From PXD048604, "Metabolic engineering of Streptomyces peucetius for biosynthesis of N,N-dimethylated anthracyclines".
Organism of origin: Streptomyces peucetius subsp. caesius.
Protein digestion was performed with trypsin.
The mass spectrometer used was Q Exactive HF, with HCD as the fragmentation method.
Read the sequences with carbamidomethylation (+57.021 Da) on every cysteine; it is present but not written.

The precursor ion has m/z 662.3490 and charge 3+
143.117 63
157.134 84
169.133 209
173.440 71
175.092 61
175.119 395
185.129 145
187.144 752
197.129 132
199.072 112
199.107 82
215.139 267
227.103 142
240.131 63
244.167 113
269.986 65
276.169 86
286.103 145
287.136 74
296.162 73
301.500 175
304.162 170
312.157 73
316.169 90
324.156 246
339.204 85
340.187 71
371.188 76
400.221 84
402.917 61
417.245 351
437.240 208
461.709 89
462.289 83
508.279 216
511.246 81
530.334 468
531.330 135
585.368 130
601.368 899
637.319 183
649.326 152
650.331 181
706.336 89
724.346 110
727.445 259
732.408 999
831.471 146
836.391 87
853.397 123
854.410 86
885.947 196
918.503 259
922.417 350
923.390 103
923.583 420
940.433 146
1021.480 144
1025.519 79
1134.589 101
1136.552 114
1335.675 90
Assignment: TLPPEIAESESVMALIER (99%)
Mods: none
Elemental formula: C86H145N21O30S
Calculated monoisotopic mass: 1984.0187 Da
Share of listed intensity explained: 61%
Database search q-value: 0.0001
From protein: RNA polymerase sigma factor SigA (sigA, A0ABY6ID11)
Organism: Streptomyces peucetius
Neutral mass: 1984.025 Da
Stretches of unproven order: T1-L2, P3-E8, S9-E10
Peaks accounted for:
- 157.13: internal IA-CO
- 175.12: y1
- 185.13: internal IA
- 187.14: a2
- 197.13: b2-H2O
- 199.11: internal PE-CO
- 215.14: b2
- 227.10: internal PE
- 287.14: y2-NH3
- 304.16: y2
- 316.17: internal MAL
- 324.16: internal PPE
- 340.19: internal PEI
- 400.22: y3-NH3
- 417.25: y3
- 437.24: internal LPPE
- 508.28: internal PPEIA
- 530.33: y4
- 601.37: y5
- 637.32: internal PPEIAE
- 732.41: y6
- 831.47: y7
- 885.95: y16^2+
- 918.50: y8
- 1134.59: y10
- 1136.55: b11-H2O